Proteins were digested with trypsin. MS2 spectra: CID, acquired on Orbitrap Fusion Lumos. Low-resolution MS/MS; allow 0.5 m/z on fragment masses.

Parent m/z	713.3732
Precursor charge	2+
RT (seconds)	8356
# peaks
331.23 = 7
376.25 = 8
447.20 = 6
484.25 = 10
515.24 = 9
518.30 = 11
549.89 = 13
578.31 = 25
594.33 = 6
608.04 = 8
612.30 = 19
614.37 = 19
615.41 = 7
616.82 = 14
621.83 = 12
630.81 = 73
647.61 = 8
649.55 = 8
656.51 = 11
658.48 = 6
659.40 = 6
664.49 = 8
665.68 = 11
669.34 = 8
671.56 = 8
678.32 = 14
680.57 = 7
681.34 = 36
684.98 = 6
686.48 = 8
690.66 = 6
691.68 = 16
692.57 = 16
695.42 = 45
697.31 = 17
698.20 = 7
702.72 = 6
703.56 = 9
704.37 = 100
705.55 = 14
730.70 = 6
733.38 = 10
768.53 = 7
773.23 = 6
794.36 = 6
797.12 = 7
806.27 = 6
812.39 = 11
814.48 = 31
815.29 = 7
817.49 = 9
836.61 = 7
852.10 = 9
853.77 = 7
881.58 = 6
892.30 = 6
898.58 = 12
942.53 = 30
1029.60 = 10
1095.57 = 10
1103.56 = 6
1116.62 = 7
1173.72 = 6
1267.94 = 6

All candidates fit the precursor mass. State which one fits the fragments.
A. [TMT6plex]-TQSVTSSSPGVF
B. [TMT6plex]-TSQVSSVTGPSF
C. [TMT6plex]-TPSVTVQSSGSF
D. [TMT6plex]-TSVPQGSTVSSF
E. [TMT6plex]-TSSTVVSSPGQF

Pick C, [TMT6plex]-TPSVTVQSSGSF. The b and y ion matches total 3 for A, 3 for B, 12 for C, 5 for D and 4 for E.

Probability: 99%
Fragment assignments:
704.37: parent-H2O++
814.48: b6
942.53: b7
612.30: y6
614.37: b4
812.39: y8
484.25: y5
1095.57: y11
1029.60: b8
515.24: b3
1116.62: b9
331.23: b1
815.29: b6 isotope
615.41: b4 isotope
594.33: y6-H2O
1173.72: b10
794.36: y8-H2O